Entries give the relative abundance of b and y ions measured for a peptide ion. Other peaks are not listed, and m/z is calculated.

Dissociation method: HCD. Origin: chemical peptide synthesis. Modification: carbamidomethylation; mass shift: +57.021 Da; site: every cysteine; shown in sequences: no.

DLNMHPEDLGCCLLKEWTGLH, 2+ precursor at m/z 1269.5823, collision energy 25
156.077,15.2 = y1
326.182,21.4 = y3
343.161,12.7 = b3
427.230,29.4 = y4
474.202,8.4 = b4
611.261,100.0 = b5
613.309,23.9 = y5
742.352,27.8 = y6
837.356,10.0 = b7
870.447,16.7 = y7
952.383,43.2 = b8
964.456,33.2 = y16(2+)
1032.985,22.2 = y17(2+)
1065.467,21.8 = b9
1098.505,20.3 = y18(2+)
1192.048,90.8 = b20(2+)
1212.069,33.2 = y20(2+)

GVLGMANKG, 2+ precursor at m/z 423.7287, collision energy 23
157.097,30.6 = b2
195.111,0.3 = y4(2+)
204.134,5.0 = y2
260.631,3.4 = y5(2+)
270.181,11.5 = b3
289.142,0.2 = y6(2+)
318.177,8.2 = y3
327.203,4.6 = b4
345.684,46.9 = y7(2+)
386.213,0.3 = b8(2+)
389.214,19.7 = y4
395.218,0.7 = y8(2+)
458.243,1.5 = b5
520.255,22.8 = y5
529.280,0.6 = b6
577.276,100.0 = y6
643.323,0.3 = b7
690.360,63.1 = y7
771.418,0.1 = b8

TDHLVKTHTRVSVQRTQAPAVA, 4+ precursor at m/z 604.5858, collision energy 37
189.123,28.9 = y2
217.082,9.9 = b2
354.141,75.1 = b3
357.213,4.6 = y4
467.225,41.7 = b4
566.293,19.9 = b5
620.678,6.4 = b16(3+)
657.357,10.8 = y7
663.364,20.3 = b17(3+)
687.043,80.2 = b18(3+)
719.394,47.7 = b19(3+)
733.754,70.3 = y20(3+)
743.073,100.0 = b20(3+)
776.096,7.5 = b21(3+)
810.950,7.6 = y15(2+)
861.474,8.4 = y16(2+)
1030.061,9.6 = b18(2+)
1114.106,13.1 = b20(2+)

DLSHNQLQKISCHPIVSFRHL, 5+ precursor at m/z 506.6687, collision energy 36
132.102,56.2 = y1
229.118,20.0 = b2
269.161,30.9 = y2
323.527,20.2 = y8(3+)
379.719,9.4 = y6(2+)
425.262,7.9 = y3
453.209,10.1 = b4
484.787,21.3 = y8(2+)
567.252,16.0 = b5
572.330,17.2 = y4
659.362,76.2 = y5
676.848,18.7 = y11(2+)
695.311,18.1 = b6
733.390,11.9 = y12(2+)
758.431,100.0 = y6
797.438,10.1 = y13(2+)
808.395,7.6 = b7
871.515,28.8 = y7
936.453,7.7 = b8
968.568,76.0 = y8

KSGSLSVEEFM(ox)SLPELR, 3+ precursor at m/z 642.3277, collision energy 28
175.119,9.6 = y1
257.653,15.5 = y4(2+)
288.203,9.6 = y2
394.711,1.6 = b8(2+)
417.246,3.3 = y3
431.229,5.8 = y7(2+)
459.232,3.1 = b9(2+)
473.272,6.0 = b5
504.763,10.7 = y8(2+)
514.298,100.0 = y4
532.767,2.2 = b10(2+)
560.304,8.3 = b6
606.284,6.1 = b11(2+)
627.382,10.8 = y5
649.800,2.8 = b12(2+)
659.372,12.2 = b7
683.340,4.7 = y11(2+)
714.414,43.8 = y6
788.415,13.8 = b8
861.450,13.1 = y7
917.457,24.1 = b9
1008.518,5.4 = y8
1064.526,12.4 = b10
1298.593,3.1 = b12

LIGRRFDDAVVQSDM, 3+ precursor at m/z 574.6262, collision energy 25
150.058,40.4 = y1
227.175,0.5 = b2
265.085,18.4 = y2
284.197,0.6 = b3
352.117,7.2 = y3
372.237,1.2 = b6(2+)
429.751,3.2 = b7(2+)
480.176,2.2 = y4
487.264,6.6 = b8(2+)
522.783,4.7 = b9(2+)
572.317,42.2 = b10(2+)
579.244,1.1 = y5
621.851,63.6 = b11(2+)
685.881,62.0 = b12(2+)
729.397,34.5 = b13(2+)
786.910,100.0 = b14(2+)

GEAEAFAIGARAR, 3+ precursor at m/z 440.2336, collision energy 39
175.119,100.0 = y1
187.071,89.7 = b2
246.156,13.5 = y2
258.108,13.2 = b3
265.662,7.7 = y5(2+)
322.204,20.5 = y6(2+)
357.722,30.5 = y7(2+)
402.257,3.0 = y3
431.256,52.0 = y8(2+)
466.775,83.9 = y9(2+)
473.294,3.3 = y4
530.316,34.7 = y5
531.296,36.5 = y10(2+)
566.815,38.7 = y11(2+)
643.400,13.8 = y6
714.437,23.5 = y7
861.505,6.2 = y8
932.542,4.4 = y9

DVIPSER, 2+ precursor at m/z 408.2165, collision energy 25
175.119,2.7 = y1
215.103,35.3 = b2
244.627,12.1 = y4(2+)
301.169,8.4 = y5(2+)
304.162,0.2 = y2
328.187,4.0 = b3
391.194,2.3 = y3
488.246,100.0 = y4
601.330,23.7 = y5

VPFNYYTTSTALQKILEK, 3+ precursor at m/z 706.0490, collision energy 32
147.113,100.0 = y1
197.128,81.4 = b2
276.155,63.0 = y2
344.197,18.0 = b3
379.742,6.6 = y6(2+)
389.239,63.1 = y3
436.284,19.1 = y7(2+)
458.240,22.4 = b4
471.803,20.3 = y8(2+)
502.324,48.8 = y4
522.327,20.0 = y9(2+)
565.843,24.1 = y10(2+)
616.366,28.6 = y11(2+)
621.303,34.8 = b5
630.419,78.1 = y5
666.890,52.9 = y12(2+)
748.422,61.2 = y13(2+)
758.477,79.5 = y6
784.366,19.8 = b6
829.954,44.4 = y14(2+)
864.454,11.5 = b15(2+)
871.561,89.6 = y7
885.414,11.8 = b7
886.975,86.2 = y15(2+)
942.598,61.5 = y8
960.509,86.3 = y16(2+)
986.462,7.9 = b8
1009.036,30.1 = y17(2+)
1043.646,51.4 = y9
1130.678,50.3 = y10
1231.726,38.0 = y11
1245.579,5.9 = b11
1332.773,40.0 = y12
1486.721,5.3 = b13
1495.837,18.0 = y13